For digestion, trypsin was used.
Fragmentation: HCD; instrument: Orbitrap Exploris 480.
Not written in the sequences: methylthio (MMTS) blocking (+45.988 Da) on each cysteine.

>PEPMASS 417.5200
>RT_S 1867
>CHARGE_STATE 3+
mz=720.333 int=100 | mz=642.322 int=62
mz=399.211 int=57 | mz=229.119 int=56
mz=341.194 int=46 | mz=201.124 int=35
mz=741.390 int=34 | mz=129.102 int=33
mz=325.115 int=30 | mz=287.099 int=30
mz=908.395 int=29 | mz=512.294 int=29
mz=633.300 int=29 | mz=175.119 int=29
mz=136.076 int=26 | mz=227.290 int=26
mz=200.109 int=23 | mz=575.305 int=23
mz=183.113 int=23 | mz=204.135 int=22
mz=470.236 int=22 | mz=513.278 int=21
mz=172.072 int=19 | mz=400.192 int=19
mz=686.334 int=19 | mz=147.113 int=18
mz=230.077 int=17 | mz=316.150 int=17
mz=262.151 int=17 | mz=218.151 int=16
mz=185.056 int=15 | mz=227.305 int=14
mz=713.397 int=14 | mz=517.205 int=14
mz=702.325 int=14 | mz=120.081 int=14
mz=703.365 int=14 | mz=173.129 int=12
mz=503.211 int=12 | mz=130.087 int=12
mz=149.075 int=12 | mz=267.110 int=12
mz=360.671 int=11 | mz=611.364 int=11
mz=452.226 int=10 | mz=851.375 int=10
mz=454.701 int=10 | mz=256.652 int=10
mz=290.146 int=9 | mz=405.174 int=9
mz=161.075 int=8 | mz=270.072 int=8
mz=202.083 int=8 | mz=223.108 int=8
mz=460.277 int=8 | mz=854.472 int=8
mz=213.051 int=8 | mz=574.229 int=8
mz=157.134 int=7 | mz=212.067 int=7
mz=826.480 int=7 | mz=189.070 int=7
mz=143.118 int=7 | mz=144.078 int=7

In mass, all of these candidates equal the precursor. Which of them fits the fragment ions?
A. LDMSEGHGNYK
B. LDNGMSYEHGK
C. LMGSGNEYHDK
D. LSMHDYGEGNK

Answer: B
In terms of matched b and y ions, the counts are 2 for A, 11 for B, 1 for C and 2 for D.

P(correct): 0.99
Assigned peaks:
- y1, 147.113
- y2, 204.135
- y3, 341.194
- y4, 470.236
- y5, 633.300
- y6, 720.333
- y6++, 360.671
- y7, 851.375
- y8, 908.395
- y8++, 454.701
- b2, 229.119
- y1-H2O, 129.102
- y1-NH3, 130.087
- y4-H2O, 452.226
- y6-H2O, 702.325
- y9-NH3++, 503.211
- a2, 201.124
- DNG internal, 287.099
- SYEH internal, 517.205
- imm(Y), 136.076